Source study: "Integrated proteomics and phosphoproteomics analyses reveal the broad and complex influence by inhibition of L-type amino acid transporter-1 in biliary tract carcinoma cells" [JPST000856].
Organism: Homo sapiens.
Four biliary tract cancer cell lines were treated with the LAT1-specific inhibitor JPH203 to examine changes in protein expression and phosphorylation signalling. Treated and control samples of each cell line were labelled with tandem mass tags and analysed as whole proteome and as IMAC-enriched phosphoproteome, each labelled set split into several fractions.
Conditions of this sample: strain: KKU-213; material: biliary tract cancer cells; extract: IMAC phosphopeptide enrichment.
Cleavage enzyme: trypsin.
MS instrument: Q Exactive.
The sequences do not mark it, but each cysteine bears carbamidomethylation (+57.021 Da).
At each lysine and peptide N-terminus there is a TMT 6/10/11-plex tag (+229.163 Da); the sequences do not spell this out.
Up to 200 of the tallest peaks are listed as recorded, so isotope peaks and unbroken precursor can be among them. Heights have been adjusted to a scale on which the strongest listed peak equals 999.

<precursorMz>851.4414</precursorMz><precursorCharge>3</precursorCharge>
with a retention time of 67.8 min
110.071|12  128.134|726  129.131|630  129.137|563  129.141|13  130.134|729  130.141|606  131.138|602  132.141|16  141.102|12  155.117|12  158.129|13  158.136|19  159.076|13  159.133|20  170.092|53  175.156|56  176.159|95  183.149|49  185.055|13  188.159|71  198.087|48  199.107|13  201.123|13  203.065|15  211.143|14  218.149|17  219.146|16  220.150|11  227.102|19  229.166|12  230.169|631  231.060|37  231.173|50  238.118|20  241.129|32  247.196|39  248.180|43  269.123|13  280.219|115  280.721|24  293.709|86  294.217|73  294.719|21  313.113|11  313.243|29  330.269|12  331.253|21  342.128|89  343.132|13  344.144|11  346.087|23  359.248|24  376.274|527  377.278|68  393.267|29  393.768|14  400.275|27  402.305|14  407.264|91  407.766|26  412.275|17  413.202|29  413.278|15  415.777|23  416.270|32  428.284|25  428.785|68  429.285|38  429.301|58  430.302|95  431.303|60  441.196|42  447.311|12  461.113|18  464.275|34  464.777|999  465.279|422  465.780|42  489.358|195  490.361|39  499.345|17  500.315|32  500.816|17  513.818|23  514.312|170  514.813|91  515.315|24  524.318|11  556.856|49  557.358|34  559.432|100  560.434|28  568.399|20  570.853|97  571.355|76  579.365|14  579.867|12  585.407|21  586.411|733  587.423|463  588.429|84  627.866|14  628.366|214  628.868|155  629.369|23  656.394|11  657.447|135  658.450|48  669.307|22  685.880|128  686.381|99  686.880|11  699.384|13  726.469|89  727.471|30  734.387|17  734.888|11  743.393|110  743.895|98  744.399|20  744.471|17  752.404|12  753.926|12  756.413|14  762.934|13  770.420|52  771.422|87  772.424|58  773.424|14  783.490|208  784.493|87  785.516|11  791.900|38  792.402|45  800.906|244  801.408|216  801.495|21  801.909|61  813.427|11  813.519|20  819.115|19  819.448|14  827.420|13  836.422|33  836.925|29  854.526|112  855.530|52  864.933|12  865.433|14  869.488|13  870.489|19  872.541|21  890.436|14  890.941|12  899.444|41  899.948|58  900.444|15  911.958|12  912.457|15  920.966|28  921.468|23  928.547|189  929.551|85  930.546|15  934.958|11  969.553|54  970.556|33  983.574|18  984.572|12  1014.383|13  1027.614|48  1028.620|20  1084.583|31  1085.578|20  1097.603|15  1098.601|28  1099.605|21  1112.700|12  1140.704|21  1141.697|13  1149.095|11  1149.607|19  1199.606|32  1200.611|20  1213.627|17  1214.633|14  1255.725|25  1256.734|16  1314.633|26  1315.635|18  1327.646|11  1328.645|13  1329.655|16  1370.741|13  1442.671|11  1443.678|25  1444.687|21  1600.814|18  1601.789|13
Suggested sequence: KPEDVLDDDDAGS(ph)APLK (prob. 0.99)
PTMs: phosphorylation on S13 | Calculated mass: 2551.3027 Da | Bonds covered: 15 of 16 | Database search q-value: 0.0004 | Protein: Basigin (BSG, P35613) | Position in protein: 350-366 | Order not fixed by the main ion series: P2-E3
Matched peaks: 376.274 [y(1)], 489.358 [y(2)], 586.411 [y(3)], 293.709 [y(3)^2+], 657.447 [y(4)], 587.423 [b(1)], 294.217 [b(1)^2+], 813.519 [b(3)], 407.264 [b(3)^2+], 928.547 [b(4)], 464.777 [b(4)^2+], 1027.614 [b(5)], 514.312 [b(5)^2+], 1140.704 [b(6)], 570.853 [b(6)^2+], 1255.725 [b(7)], 628.366 [b(7)^2+], 1370.741 [b(8)], 685.880 [b(8)^2+], 743.393 [b(9)^2+], 1600.814 [b(10)], 800.906 [b(10)^2+], 836.422 [b(11)^2+], 864.933 [b(12)^2+], 359.248 [y(1)-17], 568.399 [y(3)-18], 726.469 [y(5)-98], 783.490 [y(6)-98], 854.526 [y(7)-98], 969.553 [y(8)-98], 1084.583 [y(9)-98], 1199.606 [y(10)-98], 1314.633 [y(11)-98], 734.387 [b(9)-18^2+], 791.900 [b(10)-18^2+], 827.420 [b(11)-18^2+], 899.444 [b(13)-98^2+], 934.958 [b(14)-98^2+], 559.432 [a(1)], 1112.700 [a(6)], 183.149 [int PL-28], 199.107 [int PE-28], 203.065 [int DD-28], 211.143 [int PL], 227.102 [int PE], 231.060 [int DD], 342.128 [int PED], 344.144 [int EDV], 346.087 [int DDD], 441.196 [int PEDV], 461.113 [int DDDD], 669.307 [int PEDVLD], 230.169 [cleaved tag], 128.134 [reporter ion], 129.131 [reporter ion], 129.137 [reporter ion], 129.141 [reporter ion], 130.134 [reporter ion], 130.141 [reporter ion], 131.138 [reporter ion], 132.141 [reporter ion iso1], 231.173 [cleaved tag iso1], 294.719 [b(1)^2+ iso1], 343.132 [int PED iso1], 377.278 [y(1) iso1], 407.766 [b(3)^2+ iso1], 465.279 [b(4)^2+ iso1], 465.780 [b(4)^2+ iso2], 490.361 [y(2) iso1], 514.813 [b(5)^2+ iso1], 515.315 [b(5)^2+ iso2], 560.434 [a(1) iso1], 571.355 [b(6)^2+ iso1], 588.429 [b(1) iso1], 628.868 [b(7)^2+ iso1], 629.369 [b(7)^2+ iso2], 658.450 [y(4) iso1], 686.381 [b(8)^2+ iso1], 686.880 [b(8)^2+ iso2], 727.471 [y(5)-98 iso1], 734.888 [b(9)-18^2+ iso1], 743.895 [b(9)^2+ iso1], 744.399 [b(9)^2+ iso2], 784.493 [y(6)-98 iso1], 792.402 [b(10)-18^2+ iso1], 801.408 [b(10)^2+ iso1], 801.909 [b(10)^2+ iso2], 836.925 [b(11)^2+ iso1], 855.530 [y(7)-98 iso1], 865.433 [b(12)^2+ iso1], 899.948 [b(13)-98^2+ iso1], 900.444 [b(13)-98^2+ iso2], 929.551 [b(4) iso1], 930.546 [b(4) iso2], 970.556 [y(8)-98 iso1], 1028.620 [b(5) iso1], 1085.578 [y(9)-98 iso1], 1200.611 [y(10)-98 iso1], 1256.734 [b(7) iso1], 1315.635 [y(11)-98 iso1]